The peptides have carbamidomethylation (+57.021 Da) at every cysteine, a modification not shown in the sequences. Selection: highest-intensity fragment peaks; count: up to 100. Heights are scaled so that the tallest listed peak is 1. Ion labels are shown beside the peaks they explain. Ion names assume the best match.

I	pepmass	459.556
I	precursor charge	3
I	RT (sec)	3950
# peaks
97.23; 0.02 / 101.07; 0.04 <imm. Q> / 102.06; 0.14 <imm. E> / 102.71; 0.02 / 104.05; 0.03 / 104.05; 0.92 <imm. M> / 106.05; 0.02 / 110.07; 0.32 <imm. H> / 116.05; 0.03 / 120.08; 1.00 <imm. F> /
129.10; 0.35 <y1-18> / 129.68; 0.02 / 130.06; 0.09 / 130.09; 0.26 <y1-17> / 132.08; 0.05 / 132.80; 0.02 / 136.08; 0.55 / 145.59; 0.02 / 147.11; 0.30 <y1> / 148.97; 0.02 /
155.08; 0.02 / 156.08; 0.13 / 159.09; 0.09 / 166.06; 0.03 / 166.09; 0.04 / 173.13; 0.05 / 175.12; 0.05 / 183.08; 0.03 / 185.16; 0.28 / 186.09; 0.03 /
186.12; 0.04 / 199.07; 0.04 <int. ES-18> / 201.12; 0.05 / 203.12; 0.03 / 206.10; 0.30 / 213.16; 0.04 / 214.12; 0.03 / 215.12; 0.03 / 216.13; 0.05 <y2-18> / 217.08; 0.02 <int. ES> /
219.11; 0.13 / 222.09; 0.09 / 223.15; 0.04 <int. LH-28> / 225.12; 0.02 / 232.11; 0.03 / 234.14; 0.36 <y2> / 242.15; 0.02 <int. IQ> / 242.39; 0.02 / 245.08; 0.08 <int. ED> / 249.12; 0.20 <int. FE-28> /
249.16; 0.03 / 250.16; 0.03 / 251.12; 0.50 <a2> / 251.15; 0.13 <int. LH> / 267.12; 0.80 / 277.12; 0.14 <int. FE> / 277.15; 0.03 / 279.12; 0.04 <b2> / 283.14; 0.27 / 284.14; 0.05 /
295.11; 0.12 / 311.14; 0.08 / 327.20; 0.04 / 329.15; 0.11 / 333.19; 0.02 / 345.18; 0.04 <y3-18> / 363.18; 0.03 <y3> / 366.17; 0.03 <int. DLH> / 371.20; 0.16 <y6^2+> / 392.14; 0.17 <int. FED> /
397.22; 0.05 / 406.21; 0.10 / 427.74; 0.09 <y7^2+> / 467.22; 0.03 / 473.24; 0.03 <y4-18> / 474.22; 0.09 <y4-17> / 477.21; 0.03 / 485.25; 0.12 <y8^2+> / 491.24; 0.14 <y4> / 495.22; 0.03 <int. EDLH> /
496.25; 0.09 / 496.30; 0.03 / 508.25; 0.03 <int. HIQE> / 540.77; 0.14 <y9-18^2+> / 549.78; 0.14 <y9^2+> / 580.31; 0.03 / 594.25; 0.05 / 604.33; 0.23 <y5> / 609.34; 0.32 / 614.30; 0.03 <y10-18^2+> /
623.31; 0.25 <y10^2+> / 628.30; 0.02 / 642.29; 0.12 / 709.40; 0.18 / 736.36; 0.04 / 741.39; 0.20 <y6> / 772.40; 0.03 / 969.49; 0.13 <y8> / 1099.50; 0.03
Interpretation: MFEDLHIQESK
Conf.: very high, 99%
Modifications: none; Formula: C60H93N15O20S; Calculated mass: 1375.6442 Da; Matched intensity: 58%; Bonds covered: 10 of 10; Measured neutral mass: 1375.646 Da; Residues the ladder does not order: none

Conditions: Origin (species): Homo sapiens. Tandem mass spectra were obtained by HCD.